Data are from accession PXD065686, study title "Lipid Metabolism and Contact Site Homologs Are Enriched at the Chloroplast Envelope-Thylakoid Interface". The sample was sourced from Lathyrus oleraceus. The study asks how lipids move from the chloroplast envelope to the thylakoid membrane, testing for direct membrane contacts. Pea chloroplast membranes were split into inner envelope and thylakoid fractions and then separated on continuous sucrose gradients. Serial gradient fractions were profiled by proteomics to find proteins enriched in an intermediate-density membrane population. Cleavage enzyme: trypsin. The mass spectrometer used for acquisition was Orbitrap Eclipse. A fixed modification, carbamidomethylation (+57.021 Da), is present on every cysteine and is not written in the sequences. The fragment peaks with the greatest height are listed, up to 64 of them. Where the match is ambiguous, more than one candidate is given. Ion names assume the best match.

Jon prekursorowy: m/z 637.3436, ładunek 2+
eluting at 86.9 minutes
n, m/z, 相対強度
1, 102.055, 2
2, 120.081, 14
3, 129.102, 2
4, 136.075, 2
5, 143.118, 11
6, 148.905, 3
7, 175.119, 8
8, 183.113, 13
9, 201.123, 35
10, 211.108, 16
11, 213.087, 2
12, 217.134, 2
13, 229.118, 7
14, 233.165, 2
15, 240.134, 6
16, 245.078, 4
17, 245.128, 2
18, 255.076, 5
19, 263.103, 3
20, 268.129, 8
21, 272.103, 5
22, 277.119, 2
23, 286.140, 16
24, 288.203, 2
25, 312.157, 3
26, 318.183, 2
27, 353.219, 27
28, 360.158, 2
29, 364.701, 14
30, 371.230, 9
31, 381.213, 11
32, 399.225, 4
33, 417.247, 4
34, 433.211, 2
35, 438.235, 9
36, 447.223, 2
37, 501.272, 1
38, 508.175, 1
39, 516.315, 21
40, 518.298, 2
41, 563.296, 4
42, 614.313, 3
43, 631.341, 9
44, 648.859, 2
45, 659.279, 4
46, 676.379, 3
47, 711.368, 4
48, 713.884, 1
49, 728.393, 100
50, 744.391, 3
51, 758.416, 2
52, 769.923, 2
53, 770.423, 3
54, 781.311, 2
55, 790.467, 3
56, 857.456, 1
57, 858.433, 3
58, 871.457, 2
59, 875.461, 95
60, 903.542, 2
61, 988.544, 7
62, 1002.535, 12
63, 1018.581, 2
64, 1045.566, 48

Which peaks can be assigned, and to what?
y(1) at 175.12; y(3) at 417.25; y(4) at 516.32; y(5) at 631.34; y(6) at 728.39; y(6)^2+ at 364.70; y(7) at 875.46; y(7)^2+ at 438.24; y(8) at 988.54; y(9) at 1045.57; b(2) at 229.12; b(3) at 286.14; b(4) at 399.23; y(5)-NH3 at 614.31; y(6)-NH3 at 711.37; y(7)-NH3 at 858.43; b(2)-H2O at 211.11; b(3)-H2O at 268.13; b(4)-H2O at 381.21; a(1) at 102.06; a(2) at 201.12; a(4) at 371.23; PD internal at 213.09; FP-CO internal at 217.13; FP internal at 245.13; PDV internal at 312.16; GIF internal at 318.18; FPD internal at 360.16; immonium F at 120.08

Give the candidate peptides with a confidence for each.
EVGIFPDVLER (99%)

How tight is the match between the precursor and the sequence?
Calc. m/z 637.3430, error +1.0 ppm.